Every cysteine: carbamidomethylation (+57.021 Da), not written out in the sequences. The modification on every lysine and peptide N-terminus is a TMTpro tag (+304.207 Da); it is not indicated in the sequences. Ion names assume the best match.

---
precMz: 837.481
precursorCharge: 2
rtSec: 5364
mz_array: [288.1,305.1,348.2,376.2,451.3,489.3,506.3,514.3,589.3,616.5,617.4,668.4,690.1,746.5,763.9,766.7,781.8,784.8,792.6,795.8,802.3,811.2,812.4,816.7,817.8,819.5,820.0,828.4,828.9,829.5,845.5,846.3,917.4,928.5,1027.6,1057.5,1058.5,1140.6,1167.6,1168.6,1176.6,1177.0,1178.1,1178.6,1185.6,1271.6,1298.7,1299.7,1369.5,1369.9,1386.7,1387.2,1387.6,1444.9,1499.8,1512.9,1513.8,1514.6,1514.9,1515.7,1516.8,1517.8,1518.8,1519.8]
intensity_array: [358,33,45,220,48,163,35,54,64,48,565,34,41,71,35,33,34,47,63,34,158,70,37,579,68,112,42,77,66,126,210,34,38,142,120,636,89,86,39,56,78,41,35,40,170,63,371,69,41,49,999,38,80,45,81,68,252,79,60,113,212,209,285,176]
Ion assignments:
| m/z | ion |
|---|---|
| 288.1 | y2 |
| 746.5 | y6 |
| 845.5 | y7 |
| 1057.5 | y9 |
| 1185.6 | y10 |
| 1298.7 | y11 |
| 376.2 | b1 |
| 489.3 | b2 |
| 617.4 | b3 |
| 829.5 | b5 |
| 928.5 | b6 |
| 1027.6 | b7 |
| 1140.6 | b8 |
| 1271.6 | b9 |
| 1386.7 | b10 |
| 1499.8 | b11 |
| 1167.6 | y10-18 |
| 1168.6 | y10-17 |
| 348.2 | a1 |
| 589.3 | a3 |
| 846.3 | y7 M+1 |
| 1058.5 | y9 M+1 |
| 1299.7 | y11 M+1 |
Putative peptide: ALQPDVVLMDIR (prob. 99%)
Explained intensity: 56%
Backbone bonds with an ion: 10 of 11
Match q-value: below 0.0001

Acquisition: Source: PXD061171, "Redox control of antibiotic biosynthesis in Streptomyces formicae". Material from Streptomyces formicae was analysed. Sample details: material: whole-cell biomass; medium: SFM agar; time: 5 days growth. enzyme=trypsin. Mass spectrometer: Orbitrap Eclipse. Fragmentation method: CID. Expect fragment mass errors of up to 0.5 m/z.